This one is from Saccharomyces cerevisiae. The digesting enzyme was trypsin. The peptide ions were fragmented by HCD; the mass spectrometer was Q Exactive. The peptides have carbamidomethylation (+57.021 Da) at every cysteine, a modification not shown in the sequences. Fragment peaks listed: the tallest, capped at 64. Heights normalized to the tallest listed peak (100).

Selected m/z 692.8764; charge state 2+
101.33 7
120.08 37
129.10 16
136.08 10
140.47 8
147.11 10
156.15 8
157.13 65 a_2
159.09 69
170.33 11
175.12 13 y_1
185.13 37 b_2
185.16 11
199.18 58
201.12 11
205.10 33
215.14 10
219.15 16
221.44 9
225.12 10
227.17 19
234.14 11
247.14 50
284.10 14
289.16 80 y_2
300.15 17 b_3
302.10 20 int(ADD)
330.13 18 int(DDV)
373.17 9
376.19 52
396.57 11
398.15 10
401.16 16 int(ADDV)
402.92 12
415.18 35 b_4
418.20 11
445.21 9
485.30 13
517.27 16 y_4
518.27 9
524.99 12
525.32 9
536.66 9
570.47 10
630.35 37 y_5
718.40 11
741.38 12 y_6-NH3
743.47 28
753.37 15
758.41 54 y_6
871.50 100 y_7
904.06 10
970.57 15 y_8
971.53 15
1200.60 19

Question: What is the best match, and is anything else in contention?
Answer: LADDVLQLLDNR [0.99]